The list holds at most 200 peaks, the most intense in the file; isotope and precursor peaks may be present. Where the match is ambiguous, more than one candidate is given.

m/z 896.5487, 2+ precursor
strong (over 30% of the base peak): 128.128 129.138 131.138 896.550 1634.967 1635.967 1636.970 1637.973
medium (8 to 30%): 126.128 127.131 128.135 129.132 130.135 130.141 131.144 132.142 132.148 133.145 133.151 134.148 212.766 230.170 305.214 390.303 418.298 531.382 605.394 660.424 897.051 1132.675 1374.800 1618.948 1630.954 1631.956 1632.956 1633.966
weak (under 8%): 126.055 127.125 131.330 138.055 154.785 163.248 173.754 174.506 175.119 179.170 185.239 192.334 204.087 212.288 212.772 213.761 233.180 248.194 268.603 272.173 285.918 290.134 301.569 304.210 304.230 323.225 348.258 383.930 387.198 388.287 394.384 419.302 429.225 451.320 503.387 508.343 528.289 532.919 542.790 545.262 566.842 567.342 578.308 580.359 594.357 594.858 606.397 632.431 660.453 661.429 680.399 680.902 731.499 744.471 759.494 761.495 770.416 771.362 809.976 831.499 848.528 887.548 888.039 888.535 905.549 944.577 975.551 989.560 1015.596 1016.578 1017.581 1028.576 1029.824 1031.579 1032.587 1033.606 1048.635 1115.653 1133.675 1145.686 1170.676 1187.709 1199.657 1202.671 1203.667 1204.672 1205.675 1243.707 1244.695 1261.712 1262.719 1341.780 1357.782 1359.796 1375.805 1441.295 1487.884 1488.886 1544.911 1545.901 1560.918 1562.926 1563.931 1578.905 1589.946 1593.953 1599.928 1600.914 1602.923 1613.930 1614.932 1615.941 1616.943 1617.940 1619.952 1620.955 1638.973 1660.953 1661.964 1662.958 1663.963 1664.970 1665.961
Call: [TMTpro]-LLEVQGSRPGK[TMTpro]
Confidence: confident, 99%
Theoretical neutral mass: 1791.0864 Da
Mass error: -2.0 ppm
Cleavages seen: 10 of 10
Protein's organism: Rattus norvegicus
Order taken from the database: none
Marked peaks: 129.138 (tag reporter), 131.138 (tag reporter), 896.550 (precursor²⁺), 128.128 (tag reporter), 130.141 (tag reporter), 130.135 (tag reporter), 128.135 (tag reporter), 134.148 (tag reporter), 418.298 (b1), 133.151 (tag reporter), 897.051 (precursor²⁺ isotope), 133.145 (tag reporter), 127.131 (tag reporter), 132.142 (tag reporter), 605.394 (y3), 660.424 (b3), 126.128 (tag reporter), 1132.675 (y8), 531.382 (b2), 305.214 (intact tag), 390.303 (a1), 129.132 (tag reporter), 1374.800 (y10), 131.144 (tag reporter), 132.148 (tag reporter), 759.494 (b4), 905.549 (y6), 127.125 (tag reporter), 1261.712 (y9), 1375.805 (y10 isotope), 451.320 (y1), 887.548 (b5), 1033.606 (y7), 1133.675 (y8 isotope), 1016.578 (y7-NH3), 888.039 (precursor-NH3²⁺), 1187.709 (b8), 661.429 (b3 isotope), 761.495 (y4), 566.842 (y8²⁺), 419.302 (b1 isotope), 848.528 (y5), 1262.719 (y9 isotope), 888.535 (precursor-NH3²⁺ isotope), 606.397 (y3 isotope), 503.387 (a2), 1357.782 (y10-NH3), 731.499 (a4), 1115.653 (y8-NH3), 594.357 (b8²⁺), 744.471 (y4-NH3), 1015.596 (y7-H2O), 632.431 (a3), 508.343 (y2), 831.499 (y5-NH3), 1243.707 (y9-H2O), 944.577 (b6), 1017.581 (y7-NH3 isotope), 1170.676 (b8-NH3), 1341.780 (b10), 1244.695 (y9-NH3), 594.858 (b8²⁺ isotope), 567.342 (y8²⁺ isotope)

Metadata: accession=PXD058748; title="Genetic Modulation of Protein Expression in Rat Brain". The sample originates from Rattus norvegicus. Conditions of this sample: material: whole brain. Protein cleavage by trypsin. The peptide ions were fragmented by HCD; the mass spectrometer was Orbitrap Fusion.